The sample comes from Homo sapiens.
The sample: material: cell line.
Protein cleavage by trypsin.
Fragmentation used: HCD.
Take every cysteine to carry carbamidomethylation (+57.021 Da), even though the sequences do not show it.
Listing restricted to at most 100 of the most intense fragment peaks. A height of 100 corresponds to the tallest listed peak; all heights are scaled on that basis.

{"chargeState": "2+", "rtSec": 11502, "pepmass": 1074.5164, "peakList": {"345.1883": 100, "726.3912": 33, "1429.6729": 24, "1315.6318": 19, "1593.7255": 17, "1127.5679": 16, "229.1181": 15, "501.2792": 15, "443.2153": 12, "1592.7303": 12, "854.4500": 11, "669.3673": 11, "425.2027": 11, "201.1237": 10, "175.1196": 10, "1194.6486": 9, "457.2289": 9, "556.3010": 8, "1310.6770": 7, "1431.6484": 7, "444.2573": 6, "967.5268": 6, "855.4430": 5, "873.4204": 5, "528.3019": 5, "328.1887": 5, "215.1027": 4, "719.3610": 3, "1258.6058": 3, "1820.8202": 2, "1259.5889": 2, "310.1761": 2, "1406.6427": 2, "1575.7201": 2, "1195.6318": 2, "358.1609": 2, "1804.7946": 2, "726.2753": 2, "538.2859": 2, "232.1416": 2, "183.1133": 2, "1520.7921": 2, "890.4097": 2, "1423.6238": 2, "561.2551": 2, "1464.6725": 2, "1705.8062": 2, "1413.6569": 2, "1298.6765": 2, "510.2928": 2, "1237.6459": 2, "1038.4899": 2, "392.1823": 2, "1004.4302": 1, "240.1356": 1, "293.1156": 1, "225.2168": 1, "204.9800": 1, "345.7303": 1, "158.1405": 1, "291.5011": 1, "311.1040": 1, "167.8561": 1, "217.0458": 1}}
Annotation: 175.1196 is y1 +R | 232.1416 is y2 +G | 345.1883 is y3 +P[Oxidation] | 444.2573 is y4 +V | 501.2792 is y5 +G | 669.3673 is y7 +PA | 726.3912 is y8 +G | 854.4500 is y9 +Q | 967.5268 is y10 +L | 1127.5679 is y11 +C | 1258.6058 is y12 +M | 1315.6318 is y13 +G | 1429.6729 is y14 +N | 1592.7303 is y15 +Y | 1705.8062 is y16 +L | 1820.8202 is y17 +D | 229.1181 is b2 +EV | 328.1887 is b3 +V | 443.2153 is b4 +D | 556.3010 is b5 +L | 719.3610 is b6 +Y | 1575.7201 is y15-NH3 | 310.1761 is b3-H2O | 425.2027 is b4-H2O | 538.2859 is b5-H2O | 1004.4302 is b9-NH3 | 201.1237 is a2 | 528.3019 is a5 | 215.1027 is int VD | 392.1823 is int DLY | 1593.7255 is y15 13C
Top hit: EVVDLYNGMCLQGPAGVP[Oxidation]GR [99%]
Modifications: oxidation on P18
Theoretical neutral mass: 2147.0140 Da
Mass error: +2.0 ppm
Bond coverage: 17 of 19
Source protein: Collagen triple helix repeat-containing protein 1 (CTHRC1, Q96CG8)
Position in protein: 46-65
Neutral mass: 2147.018 Da